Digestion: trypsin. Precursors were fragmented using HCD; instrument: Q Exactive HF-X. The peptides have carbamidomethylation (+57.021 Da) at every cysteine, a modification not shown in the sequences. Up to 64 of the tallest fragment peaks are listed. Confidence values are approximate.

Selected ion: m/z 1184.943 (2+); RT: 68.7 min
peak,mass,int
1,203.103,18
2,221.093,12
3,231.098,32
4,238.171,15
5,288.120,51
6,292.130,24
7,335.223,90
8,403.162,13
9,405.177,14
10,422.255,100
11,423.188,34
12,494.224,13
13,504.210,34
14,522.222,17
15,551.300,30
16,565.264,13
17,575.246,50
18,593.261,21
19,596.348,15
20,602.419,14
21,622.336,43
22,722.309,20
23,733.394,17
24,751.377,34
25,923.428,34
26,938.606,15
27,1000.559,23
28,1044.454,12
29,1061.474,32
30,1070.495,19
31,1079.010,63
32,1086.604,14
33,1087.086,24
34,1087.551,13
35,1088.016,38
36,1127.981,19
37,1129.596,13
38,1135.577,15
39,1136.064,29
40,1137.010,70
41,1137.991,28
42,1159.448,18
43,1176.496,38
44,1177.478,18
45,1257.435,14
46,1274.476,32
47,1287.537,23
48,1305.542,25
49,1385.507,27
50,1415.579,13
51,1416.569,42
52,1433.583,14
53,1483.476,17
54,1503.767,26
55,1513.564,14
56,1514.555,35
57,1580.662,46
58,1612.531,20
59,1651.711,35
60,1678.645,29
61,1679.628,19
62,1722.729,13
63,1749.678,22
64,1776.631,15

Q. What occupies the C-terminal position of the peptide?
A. K = lysine.

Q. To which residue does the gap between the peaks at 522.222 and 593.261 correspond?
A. The two peaks differ by 71.039; this matches alanine (A), residue mass 71.037.

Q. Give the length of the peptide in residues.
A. Peptide length = 21 residues.

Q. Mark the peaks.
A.
m/z 203.103: a2
m/z 221.093: internal-GY
m/z 231.098: b2
m/z 238.171: y2
m/z 288.120: b3
m/z 292.130: internal-GYA
m/z 335.223: y3
m/z 405.177: internal-FQE
m/z 422.255: y4
m/z 494.224: a5
m/z 504.210: b5-H2O
m/z 522.222: b5
m/z 551.300: y5
m/z 565.264: a6
m/z 575.246: b6-H2O
m/z 593.261: b6
m/z 622.336: y6
m/z 722.309: b7-H2O
m/z 751.377: y7
m/z 923.428: y9
m/z 1159.448: y11-H3PO4
m/z 1257.435: y11
m/z 1274.476: y12-H3PO4
m/z 1483.476: y13-H2O
m/z 1612.531: y14-NH3
m/z 1678.645: y15-H3PO4
m/z 1749.678: y16-H3PO4
m/z 1776.631: y15

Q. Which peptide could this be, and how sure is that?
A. TEGYAAFQEDS(ph)S(ph)GDEAESPSK(+4)
Assignment confidence: 0.99
Competing matches: none found

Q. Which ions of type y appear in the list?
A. y2, y3, y4, y5, y6, y7, y9, y11 and y15.

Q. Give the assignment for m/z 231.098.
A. The m/z 231.098 peak is b2, meaning the first 2 residues (TE), charge 1+.